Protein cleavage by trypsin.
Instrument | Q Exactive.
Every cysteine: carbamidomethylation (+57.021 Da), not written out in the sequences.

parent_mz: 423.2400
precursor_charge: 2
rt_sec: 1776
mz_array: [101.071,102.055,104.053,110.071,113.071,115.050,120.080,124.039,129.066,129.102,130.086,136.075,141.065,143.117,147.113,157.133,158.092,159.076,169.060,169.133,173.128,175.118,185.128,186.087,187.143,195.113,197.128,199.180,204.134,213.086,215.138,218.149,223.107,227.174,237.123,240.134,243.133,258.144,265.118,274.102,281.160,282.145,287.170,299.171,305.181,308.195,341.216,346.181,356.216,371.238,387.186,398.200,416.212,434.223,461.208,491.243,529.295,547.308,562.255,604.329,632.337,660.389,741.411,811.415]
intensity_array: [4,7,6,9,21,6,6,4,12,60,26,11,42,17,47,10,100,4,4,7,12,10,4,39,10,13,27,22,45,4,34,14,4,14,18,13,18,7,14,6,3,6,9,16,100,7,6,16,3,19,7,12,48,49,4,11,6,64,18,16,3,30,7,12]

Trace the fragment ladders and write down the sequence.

Precursor m/z 423.2400 at 2+ works out to 844.465 Da neutral mass.

The y ladder begins at 19.018 (water plus a proton) and is read from the C-terminus:
y1 147.113: +128.095 = K
y2 204.134: +57.021 = G
y3 305.181: +101.047 = T
y4 434.223: +129.042 = E
y5 547.308: +113.085 = L/I
y6 660.389: +113.081 = L/I
What is left from the last y ion to MH+: 185.08 = a gap, perhaps A + N, or G + Q

b series, N-terminal end first, starting from the mass of a proton (1.007):
b2 186.087: +185.080 = a gap, perhaps A + N, or G + Q
b3 299.171: +113.084 = L/I

Result: [185.080 Da]LLETGK, incomplete where a mass is shown. Each L may be isoleucine.

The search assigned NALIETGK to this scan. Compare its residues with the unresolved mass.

185.080 = NA (calculated 185.080)
The whole peptide comes to 844.465 Da, against 844.465 measured.

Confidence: confident, 99%
Fragment assignments: 102.055 (Imm-E), 129.102 (y1-18), 130.086 (y1-17), 141.065 (TG-18 internal), 147.113 (y1), 157.133 (AL-28 internal), 158.092 (a2), 159.076 (TG internal), 169.060 (b2-17), 185.128 (AL internal), 186.087 (b2), 199.180 (LI-28 internal), 204.134 (y2), 215.138 (IE-28 internal), 227.174 (LI internal), 243.133 (IE internal), 281.160 (b3-18), 282.145 (b3-17), 287.170 (y3-18), 299.171 (b3), 305.181 (y3), 356.216 (LIE internal), 416.212 (y4-18), 434.223 (y4), 529.295 (y5-18), 547.308 (y5), 660.389 (y6)